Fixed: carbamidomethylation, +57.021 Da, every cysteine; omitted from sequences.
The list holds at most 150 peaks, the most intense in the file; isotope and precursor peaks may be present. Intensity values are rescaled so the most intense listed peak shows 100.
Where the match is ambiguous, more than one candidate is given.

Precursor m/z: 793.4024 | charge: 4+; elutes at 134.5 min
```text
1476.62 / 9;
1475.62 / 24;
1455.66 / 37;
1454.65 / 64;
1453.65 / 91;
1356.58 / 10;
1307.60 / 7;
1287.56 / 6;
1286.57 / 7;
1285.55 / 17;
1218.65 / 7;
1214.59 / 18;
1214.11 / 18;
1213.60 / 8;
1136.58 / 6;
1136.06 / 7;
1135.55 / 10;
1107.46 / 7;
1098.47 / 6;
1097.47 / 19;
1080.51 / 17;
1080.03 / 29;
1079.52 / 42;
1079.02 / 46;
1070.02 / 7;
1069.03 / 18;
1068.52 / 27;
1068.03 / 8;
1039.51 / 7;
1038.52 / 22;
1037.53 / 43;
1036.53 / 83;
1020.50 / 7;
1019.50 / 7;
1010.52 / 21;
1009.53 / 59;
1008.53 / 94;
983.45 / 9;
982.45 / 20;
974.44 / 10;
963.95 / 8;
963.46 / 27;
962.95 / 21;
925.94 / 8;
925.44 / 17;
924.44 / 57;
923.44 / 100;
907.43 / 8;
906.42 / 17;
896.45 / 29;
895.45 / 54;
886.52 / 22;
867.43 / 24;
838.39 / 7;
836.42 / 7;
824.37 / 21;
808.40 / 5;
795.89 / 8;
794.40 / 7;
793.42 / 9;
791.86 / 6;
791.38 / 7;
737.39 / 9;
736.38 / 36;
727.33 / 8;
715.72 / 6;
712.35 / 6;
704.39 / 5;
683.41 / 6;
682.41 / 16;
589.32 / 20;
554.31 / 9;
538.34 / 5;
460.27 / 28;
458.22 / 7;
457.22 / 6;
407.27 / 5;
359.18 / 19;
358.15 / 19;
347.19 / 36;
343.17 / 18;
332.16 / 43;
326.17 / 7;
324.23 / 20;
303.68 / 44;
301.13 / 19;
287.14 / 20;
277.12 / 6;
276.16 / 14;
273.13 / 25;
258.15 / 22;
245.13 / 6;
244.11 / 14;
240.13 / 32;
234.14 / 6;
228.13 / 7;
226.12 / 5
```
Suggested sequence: unknown
Precursor neutral mass: 3169.580 Da

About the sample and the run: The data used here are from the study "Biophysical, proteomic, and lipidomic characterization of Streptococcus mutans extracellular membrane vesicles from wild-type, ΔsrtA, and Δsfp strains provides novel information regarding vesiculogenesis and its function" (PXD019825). Source organism: Streptococcus mutans serotype C. Recorded for this sample: material: cytoplasmic membrane; medium: Terleckyj defined medium; genotype: wild type. Protease for the digest: trypsin. The experiment used Q Exactive HF as its mass spectrometer.